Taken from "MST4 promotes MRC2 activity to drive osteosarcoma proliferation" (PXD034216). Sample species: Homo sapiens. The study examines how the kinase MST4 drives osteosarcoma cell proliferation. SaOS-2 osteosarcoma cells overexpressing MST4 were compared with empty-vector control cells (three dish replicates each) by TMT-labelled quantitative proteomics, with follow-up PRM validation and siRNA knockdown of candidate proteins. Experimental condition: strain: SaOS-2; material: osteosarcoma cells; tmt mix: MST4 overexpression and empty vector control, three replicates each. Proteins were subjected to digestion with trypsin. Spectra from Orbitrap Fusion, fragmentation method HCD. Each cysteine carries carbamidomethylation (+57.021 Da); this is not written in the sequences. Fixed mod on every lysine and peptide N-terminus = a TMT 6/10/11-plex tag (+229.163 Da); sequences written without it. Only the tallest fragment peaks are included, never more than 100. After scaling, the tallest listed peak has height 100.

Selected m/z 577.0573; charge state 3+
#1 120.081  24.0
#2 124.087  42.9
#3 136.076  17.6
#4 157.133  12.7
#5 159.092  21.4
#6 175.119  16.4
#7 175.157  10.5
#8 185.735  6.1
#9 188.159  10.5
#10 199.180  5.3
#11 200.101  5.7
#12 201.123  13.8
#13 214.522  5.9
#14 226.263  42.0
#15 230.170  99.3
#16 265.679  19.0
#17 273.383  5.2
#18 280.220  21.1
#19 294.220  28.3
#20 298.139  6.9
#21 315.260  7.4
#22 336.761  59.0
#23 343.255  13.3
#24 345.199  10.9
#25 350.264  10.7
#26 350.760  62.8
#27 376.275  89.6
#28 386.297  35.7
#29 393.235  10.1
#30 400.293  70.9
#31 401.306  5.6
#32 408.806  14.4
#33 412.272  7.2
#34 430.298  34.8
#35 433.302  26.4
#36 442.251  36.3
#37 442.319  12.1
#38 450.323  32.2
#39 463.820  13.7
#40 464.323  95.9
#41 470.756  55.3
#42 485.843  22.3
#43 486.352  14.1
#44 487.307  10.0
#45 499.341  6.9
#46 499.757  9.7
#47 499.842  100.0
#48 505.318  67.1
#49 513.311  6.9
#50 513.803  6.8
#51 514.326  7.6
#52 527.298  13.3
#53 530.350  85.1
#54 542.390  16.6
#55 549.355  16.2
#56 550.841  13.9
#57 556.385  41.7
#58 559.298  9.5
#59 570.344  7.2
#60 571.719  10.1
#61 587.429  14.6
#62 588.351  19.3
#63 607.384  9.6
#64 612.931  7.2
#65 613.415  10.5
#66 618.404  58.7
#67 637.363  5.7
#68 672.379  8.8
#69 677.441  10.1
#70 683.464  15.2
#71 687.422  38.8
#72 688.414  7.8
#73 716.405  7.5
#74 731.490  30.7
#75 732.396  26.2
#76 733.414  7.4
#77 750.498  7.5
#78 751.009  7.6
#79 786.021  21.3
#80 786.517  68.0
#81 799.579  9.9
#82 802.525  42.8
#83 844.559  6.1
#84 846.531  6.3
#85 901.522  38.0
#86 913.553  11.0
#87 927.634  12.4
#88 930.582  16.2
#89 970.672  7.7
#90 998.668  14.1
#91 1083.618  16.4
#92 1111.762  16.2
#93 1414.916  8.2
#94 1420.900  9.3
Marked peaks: [(230.170, "cleaved tag"), (294.220, "b1^2"), (350.760, "b2^2"), (376.275, "y1"), (400.293, "b3^2"), (464.323, "b4^2"), (487.307, "y2-H2O"), (499.842, "b5^2"), (505.318, "y2"), (556.385, "b6^2"), (587.429, "b1"), (612.931, "b7^2"), (618.404, "y3"), (677.441, "b8^2"), (731.490, "y4"), (799.579, "b3"), (802.525, "y5"), (913.553, "y6-NH3"), (927.634, "b4"), (930.582, "y6"), (998.668, "b5"), (1111.762, "b6")]
Leading candidate: KLVQALLEK
Match confidence: 99%
Intensity explained: 42%; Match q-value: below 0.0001; Protein match: Midasin (MDN1, Q9NU22); Residues: 2406-2414; Protein's organism: Homo sapiens; Precursor neutral mass: 1728.150 Da